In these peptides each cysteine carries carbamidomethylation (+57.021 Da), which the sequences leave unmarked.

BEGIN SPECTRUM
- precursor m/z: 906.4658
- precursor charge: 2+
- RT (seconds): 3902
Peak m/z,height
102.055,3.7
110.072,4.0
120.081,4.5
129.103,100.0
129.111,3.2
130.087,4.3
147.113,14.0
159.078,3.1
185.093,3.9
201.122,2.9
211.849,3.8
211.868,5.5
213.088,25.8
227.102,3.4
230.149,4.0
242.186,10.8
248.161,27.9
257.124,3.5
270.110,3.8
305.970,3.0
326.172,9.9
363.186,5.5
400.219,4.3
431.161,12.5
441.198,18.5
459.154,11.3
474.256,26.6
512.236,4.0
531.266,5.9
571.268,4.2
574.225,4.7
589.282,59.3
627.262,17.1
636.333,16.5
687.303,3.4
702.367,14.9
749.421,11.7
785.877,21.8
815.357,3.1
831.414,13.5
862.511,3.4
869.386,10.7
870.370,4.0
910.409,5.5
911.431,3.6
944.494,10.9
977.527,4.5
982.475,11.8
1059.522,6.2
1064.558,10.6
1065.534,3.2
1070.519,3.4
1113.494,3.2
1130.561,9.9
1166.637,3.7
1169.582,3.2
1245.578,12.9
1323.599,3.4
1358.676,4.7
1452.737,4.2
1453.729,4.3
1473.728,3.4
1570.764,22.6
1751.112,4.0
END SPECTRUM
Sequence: LKPDLDADIELPEDTK, 0.99
PTMs: none; Formula: C79H130N18O30; Calculated monoisotopic mass: 1810.9200 Da; Error: -1.6 ppm; Matched intensity: 61%; Protein: Stage V sporulation protein D (Sporulation-specific penicillin-binding protein) (spoVD, Q182Z0); Residues: 620-635; Taxon: Clostridioides difficile; Observed mass: 1810.917 Da; Residues the ladder does not order: L1-K2, P3-D4, P12-E13
Ions assigned: 102.06: immonium E | 129.10: y1-H2O+ | 130.09: y1-NH3+ | 147.11: y1+ | 230.15: y2-H2O+ | 242.19: b2+ | 248.16: y2+ | 326.17: internal-PDL | 363.19: y3+ | 441.20: internal-PDLD | 512.24: internal-PDLDA | 571.27: y5-H2O+ | 589.28: y5+ | 627.26: internal-PDLDAD | 702.37: y6+ | 785.88: y14++ | 831.41: y7+ | 944.49: y8+ | 1059.52: y9+ | 1130.56: y10+ | 1245.58: y11+ | 1358.68: y12+ | 1570.76: y14+

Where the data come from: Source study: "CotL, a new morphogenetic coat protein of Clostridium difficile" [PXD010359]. In terms of species, the sample is from Clostridioides difficile 630. Recorded for this sample: strain: 630; material: spores; extract: total spore proteins, urea 8 M. The peptides come from proteins digested with trypsin. Mass spectrometer: Q Exactive HF. Fragmentation method: HCD.